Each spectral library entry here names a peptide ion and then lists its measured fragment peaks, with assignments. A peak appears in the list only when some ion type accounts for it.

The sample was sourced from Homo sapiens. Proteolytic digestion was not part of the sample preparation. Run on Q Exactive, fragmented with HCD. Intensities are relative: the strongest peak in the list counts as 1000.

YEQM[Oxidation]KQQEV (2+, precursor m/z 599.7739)
84.045 = 261 (imm(E-H2O)); 84.081 = 510 (imm(K-NH3)); 101.071 = 380 (imm(Q)); 102.055 = 256 (imm(E)); 118.086 = 197 (y1)
136.076 = 1000 (imm(Y)); 229.118 = 438 (y2-H2O); 247.131 = 61 (y2); 265.118 = 784 (a2); 293.113 = 407 (b2)
357.176 = 91 (y3-H2O); 421.173 = 185 (b3); 444.718 = 77 (y7-H2O^2); 445.210 = 49 (y7-NH3^2); 453.724 = 64 (y7^2)
454.224 = 69 (y7^2+i); 468.202 = 76 (b7-NH3^2); 476.715 = 65 (b7^2); 568.203 = 73 (b4); 614.315 = 52 (y5-NH3)
631.337 = 200 (y5); 778.379 = 66 (y6); 824.365 = 61 (b6); 888.427 = 51 (y7-H2O); 889.404 = 167 (y7-NH3)
906.434 = 161 (y7); 952.420 = 91 (b7); 1035.480 = 66 (y8)
Confidence: 0.99

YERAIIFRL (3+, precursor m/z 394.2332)
84.045 = 60 (imm(E-H2O)); 86.097 = 958 (imm(L/I)); 102.055 = 50 (imm(E)); 120.081 = 198 (imm(F)); 132.102 = 67 (y1)
136.076 = 1000 (imm(Y)); 260.630 = 45 (b4^2); 265.118 = 91 (a2); 271.176 = 38 (y2-NH3); 274.682 = 30 (y4^2)
288.203 = 47 (y2); 293.113 = 38 (b2); 435.272 = 810 (y3); 444.793 = 197 (y7^2); 449.214 = 110 (b3)
500.308 = 142 (y8-H2O^2); 509.314 = 756 (y8^2); 520.251 = 268 (b4); 548.356 = 604 (y4); 605.340 = 158 (a5)
616.308 = 29 (b5-NH3); 633.335 = 372 (b5); 661.437 = 37 (y5); 732.483 = 35 (y6)
Confidence: 0.99